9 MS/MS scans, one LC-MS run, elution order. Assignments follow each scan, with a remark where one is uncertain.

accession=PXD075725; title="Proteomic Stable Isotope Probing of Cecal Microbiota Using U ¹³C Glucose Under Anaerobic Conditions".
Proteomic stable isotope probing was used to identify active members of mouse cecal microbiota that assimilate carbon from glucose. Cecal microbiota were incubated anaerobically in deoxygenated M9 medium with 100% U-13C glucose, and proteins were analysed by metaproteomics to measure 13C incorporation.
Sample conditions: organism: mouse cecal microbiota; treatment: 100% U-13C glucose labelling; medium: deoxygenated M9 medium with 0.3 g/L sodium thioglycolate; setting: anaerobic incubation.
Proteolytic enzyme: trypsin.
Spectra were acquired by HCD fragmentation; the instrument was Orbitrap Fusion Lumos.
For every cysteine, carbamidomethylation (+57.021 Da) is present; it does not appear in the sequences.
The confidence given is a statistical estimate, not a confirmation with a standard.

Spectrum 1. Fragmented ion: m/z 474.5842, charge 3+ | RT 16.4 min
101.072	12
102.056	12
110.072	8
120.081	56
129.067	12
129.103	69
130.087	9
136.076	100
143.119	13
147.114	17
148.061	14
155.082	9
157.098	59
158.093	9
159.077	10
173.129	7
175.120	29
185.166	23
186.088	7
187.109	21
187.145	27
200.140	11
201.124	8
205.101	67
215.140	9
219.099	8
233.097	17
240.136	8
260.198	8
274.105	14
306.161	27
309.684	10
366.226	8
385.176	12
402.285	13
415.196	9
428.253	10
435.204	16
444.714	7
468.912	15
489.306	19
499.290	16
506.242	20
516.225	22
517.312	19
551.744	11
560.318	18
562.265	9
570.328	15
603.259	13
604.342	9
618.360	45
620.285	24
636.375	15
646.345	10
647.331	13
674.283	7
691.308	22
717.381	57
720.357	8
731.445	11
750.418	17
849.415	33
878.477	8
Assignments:
y1	175.12
y3	402.29
y4	517.31
y5	618.36
y5++	309.68
y6	731.45
y6++	366.23
y11++	647.33
b4	415.20
b5	562.27
b6	691.31
y1-NH3	158.09
b6-NH3	674.28
b8-NH3++	444.71
precursor-NH3+++	468.91
imm(E)	102.06
imm(F)	120.08
Call: KGNDFEITDKVR
Estimated confidence: firm
Not ruled out: none found

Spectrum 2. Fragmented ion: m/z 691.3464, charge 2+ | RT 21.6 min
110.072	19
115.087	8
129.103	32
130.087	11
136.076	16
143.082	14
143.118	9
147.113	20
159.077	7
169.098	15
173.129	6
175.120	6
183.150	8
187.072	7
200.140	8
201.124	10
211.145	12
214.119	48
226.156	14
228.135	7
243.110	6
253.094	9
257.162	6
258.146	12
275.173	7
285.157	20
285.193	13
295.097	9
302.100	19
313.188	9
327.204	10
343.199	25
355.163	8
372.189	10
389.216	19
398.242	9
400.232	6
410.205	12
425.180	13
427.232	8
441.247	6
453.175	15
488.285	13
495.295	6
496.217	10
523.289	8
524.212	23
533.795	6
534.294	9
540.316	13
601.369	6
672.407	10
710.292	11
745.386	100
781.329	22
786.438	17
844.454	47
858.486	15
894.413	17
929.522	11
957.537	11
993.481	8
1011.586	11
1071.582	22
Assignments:
y1	147.11
y2	275.17
y3	389.22
y4	488.29
y5	601.37
y6	672.41
y7	858.49
y8	929.52
y9++	533.80
b4	453.18
b5	524.21
b6	710.29
b7	781.33
b8	894.41
b9	993.48
y1-H2O	129.10
y1-NH3	130.09
y2-H2O	257.16
y2-NH3	258.15
y3-NH3	372.19
a4	425.18
a5	496.22
int IVN	327.20
int AIVN	398.24
imm(H)	110.07
Call: AEDHAWAIVNQK
Estimated confidence: firm
Not ruled out: none found

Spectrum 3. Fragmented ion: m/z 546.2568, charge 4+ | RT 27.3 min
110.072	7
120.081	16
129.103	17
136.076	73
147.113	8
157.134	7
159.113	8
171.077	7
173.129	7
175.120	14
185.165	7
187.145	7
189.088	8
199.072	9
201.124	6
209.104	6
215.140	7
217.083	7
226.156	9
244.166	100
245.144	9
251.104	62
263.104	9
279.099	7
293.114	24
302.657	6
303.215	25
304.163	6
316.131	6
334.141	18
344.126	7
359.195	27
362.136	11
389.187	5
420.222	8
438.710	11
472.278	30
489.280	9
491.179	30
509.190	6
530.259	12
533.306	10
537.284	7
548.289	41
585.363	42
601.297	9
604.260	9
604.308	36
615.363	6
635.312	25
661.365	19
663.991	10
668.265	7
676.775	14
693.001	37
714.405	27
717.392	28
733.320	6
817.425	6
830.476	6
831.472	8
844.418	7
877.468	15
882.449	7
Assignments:
y1	175.12
y2	303.22
y4	489.28
y4++	245.14
y5	604.31
y5++	302.66
y6	717.39
y6++	359.20
y7	830.48
y9++	537.28
y16+++	635.31
b2	279.10
b11++	676.78
b12++	733.32
b11-NH3++	668.27
a2	251.10
imm(H)	110.07
imm(Y)	136.08
Call: DYDSHKEYANELLDADKR
Estimated confidence: good
Not ruled out: none found

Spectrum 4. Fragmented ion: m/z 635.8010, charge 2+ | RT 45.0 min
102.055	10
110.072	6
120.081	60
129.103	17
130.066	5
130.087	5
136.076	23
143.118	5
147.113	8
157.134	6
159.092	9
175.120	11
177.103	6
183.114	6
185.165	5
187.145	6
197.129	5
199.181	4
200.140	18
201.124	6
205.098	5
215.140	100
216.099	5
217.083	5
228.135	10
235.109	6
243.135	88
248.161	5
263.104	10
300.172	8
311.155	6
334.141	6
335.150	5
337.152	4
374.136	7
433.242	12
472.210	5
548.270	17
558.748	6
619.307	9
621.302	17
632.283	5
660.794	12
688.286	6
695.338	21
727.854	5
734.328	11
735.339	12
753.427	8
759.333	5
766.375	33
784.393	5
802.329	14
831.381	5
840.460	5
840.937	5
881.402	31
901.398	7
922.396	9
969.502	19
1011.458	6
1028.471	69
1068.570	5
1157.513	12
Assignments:
y1	147.11
y2	248.16
y4	433.24
y5	548.27
y6	695.34
y7	766.38
y8	881.40
y9	1028.47
y10	1157.51
b2	243.14
y1-H2O	129.10
y1-NH3	130.09
a2	215.14
int FD-CO	235.11
int FD	263.10
int FDA	334.14
imm(E)	102.06
imm(F)	120.08
Call: IEFDAFDNATK
Estimated confidence: firm
Not ruled out: none found
Probable co-eluting peptide: LGRPLTDSEVFGFSQVNSEHCR (4+), giving y1 175.12, y2 335.15, y3 472.21, y5 688.29, b7 753.43, y6 802.33, b8 840.46, y7 901.40, b9 969.50, b10 1068.57

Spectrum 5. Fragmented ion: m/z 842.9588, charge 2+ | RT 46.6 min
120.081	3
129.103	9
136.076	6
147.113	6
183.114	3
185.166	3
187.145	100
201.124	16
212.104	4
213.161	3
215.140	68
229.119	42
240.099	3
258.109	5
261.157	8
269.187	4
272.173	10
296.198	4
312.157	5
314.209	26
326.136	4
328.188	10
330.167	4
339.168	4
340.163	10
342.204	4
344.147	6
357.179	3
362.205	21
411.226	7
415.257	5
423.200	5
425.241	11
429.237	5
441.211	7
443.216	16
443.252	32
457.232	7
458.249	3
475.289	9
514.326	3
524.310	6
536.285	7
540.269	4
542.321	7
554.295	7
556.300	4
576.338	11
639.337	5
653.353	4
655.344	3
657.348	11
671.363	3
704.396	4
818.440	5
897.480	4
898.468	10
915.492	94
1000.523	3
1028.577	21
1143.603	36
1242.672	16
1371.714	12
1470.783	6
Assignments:
y1	147.11
y2	261.16
y3	362.21
y4	475.29
y5	576.34
y6	704.40
y7	818.44
y8	915.49
y8++	458.25
y9	1028.58
y10	1143.60
y11	1242.67
y12	1371.71
y13	1470.78
b2	215.14
b3	314.21
b4	443.25
b5	542.32
b6	657.35
y1-H2O	129.10
y8-H2O	897.48
y8-NH3	898.47
b3-H2O	296.20
b4-H2O	425.24
b5-H2O	524.31
b6-H2O	639.34
a2	187.15
a4	415.26
a5	514.33
int IV-CO	185.17
int VE-CO	201.12
int PN	212.10
int IV	213.16
int VE	229.12
int EVD-H2O	326.14
int VEV	328.19
int PNQ	340.16
int IVE	342.20
int EVD	344.15
int PNQT	441.21
int VEVD	443.22
int EVDL	457.23
int PNQTI	554.30
int PNQTIT	655.34
Call: TIVEVDLPNQTITNK
Estimated confidence: firm
Not ruled out: none found

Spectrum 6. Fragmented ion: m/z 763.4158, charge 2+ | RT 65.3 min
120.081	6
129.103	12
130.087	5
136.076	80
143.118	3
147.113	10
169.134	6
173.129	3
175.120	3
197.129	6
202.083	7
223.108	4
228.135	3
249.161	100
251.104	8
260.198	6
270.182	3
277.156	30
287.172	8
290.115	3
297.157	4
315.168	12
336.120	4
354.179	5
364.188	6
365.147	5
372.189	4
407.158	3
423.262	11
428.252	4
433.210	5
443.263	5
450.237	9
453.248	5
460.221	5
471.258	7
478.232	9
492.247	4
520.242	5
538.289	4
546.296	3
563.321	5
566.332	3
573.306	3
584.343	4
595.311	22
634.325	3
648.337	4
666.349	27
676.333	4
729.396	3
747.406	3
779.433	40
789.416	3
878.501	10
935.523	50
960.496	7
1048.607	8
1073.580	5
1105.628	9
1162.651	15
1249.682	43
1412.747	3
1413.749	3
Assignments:
y1	147.11
y2	260.20
y3	423.26
y4	538.29
y5	595.31
y6	666.35
y7	779.43
y8	878.50
y9	935.52
y10	1048.61
y11	1105.63
y12	1162.65
y13	1249.68
y14	1412.75
b2	277.16
b3	364.19
b5	478.23
b7	648.34
b8	747.41
y1-H2O	129.10
y1-NH3	130.09
b5-H2O	460.22
b6-H2O	573.31
b8-H2O	729.40
a2	249.16
a5	450.24
int SGG	202.08
int YS-CO	223.11
int GGL	228.14
int YS	251.10
int LGV	270.18
int SGGL	315.17
int GDY	336.12
int YSGG	365.15
int AGDY	407.16
imm(Y)	136.08
y14 isotope	1413.75
Call: IYSGGLGVLAGDYIK
Estimated confidence: fair
Not ruled out: IYSGGLGVLAGDYLK [speculative]

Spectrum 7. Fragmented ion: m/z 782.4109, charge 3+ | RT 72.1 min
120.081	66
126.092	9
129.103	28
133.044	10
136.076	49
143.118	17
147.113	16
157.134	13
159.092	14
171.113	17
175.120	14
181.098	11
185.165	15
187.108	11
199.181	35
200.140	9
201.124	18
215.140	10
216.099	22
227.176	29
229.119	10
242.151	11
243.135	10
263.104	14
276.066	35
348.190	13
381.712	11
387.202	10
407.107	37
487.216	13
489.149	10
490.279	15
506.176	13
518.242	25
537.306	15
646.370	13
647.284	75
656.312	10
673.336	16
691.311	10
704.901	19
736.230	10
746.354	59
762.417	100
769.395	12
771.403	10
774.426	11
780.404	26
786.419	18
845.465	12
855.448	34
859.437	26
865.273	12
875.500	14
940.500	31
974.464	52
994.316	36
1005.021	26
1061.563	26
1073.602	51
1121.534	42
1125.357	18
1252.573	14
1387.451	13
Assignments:
y1	147.11
y3	348.19
y7	762.42
y7++	381.71
y8	875.50
y10	1073.60
y10++	537.31
y15++	780.40
b2	171.11
b7	673.34
b8	786.42
y1-H2O	129.10
y15-H2O++	771.40
b7-NH3	656.31
b8-NH3	769.40
a2	143.12
int PSSTN	487.22
imm(F)	120.08
Call: VASMANVLPSSTNPTLPFGINSK
Estimated confidence: good
Not ruled out: none found

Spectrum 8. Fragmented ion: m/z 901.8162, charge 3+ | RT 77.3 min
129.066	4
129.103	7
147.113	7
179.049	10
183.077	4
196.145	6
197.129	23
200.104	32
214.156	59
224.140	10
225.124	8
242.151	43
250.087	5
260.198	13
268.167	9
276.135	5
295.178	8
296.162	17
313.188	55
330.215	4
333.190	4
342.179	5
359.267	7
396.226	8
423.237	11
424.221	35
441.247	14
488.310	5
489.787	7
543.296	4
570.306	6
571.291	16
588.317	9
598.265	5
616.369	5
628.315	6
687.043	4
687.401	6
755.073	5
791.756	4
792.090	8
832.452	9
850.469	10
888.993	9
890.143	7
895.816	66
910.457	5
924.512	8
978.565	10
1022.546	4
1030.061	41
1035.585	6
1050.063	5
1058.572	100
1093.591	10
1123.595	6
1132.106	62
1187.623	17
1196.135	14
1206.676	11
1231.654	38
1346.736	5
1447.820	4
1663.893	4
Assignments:
y1	147.11
y2	260.20
y3	359.27
y4	488.31
y5	616.37
y6	687.40
y7	850.47
y8	978.57
y8++	489.79
y9	1093.59
y10	1206.68
y12	1447.82
y14	1663.89
y14++	832.45
y15++	888.99
y16++	924.51
y18++	1030.06
y19++	1058.57
y20++	1132.11
y21++	1196.14
y22++	1231.65
b2	242.15
b3	313.19
b4	441.25
b5	588.32
y1-H2O	129.10
y19-NH3++	1050.06
y21-NH3++	1187.62
b2-H2O	224.14
b2-NH3	225.12
b3-H2O	295.18
b3-NH3	296.16
b4-H2O	423.24
b4-NH3	424.22
b5-H2O	570.31
b5-NH3	571.29
b6-NH3	628.32
b10-H2O	1022.55
b11-H2O	1123.60
a2	214.16
precursor-H2O+++	895.82
int AQ	200.10
int QF	276.14
int PNAL	396.23
Call: QLAQFGPNALTDQIIDKYAQEVLK
Estimated confidence: firm
Not ruled out: none found

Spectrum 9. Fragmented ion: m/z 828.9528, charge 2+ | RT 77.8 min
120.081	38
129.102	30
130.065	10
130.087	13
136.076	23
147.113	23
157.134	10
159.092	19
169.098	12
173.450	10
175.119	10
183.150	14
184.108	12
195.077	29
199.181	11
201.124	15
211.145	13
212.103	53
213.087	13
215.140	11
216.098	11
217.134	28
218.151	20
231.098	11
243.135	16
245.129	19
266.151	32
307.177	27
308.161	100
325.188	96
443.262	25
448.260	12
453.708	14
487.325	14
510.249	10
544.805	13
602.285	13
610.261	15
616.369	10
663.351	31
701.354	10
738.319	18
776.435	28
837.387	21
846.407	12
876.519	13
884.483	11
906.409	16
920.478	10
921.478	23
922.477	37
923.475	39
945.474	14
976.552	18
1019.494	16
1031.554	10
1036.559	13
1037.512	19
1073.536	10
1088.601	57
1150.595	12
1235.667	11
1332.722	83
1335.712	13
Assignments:
y1	147.11
y4	487.33
y5	616.37
y7	876.52
y9	1088.60
y9++	544.81
y10	1235.67
y11	1332.72
b2	212.10
b3	325.19
y1-H2O	129.10
y1-NH3	130.09
b2-NH3	195.08
b3-H2O	307.18
b3-NH3	308.16
a2	184.11
int PL-CO	183.15
int PL	211.15
int PD	213.09
int LE-CO	215.14
int PF-CO	217.13
int LE	243.14
int PF	245.13
int PDFLE	602.29
int PDFLEV	701.35
imm(F)	120.08
Call: NPLPFPDFLEVQLK
Estimated confidence: firm
Not ruled out: none found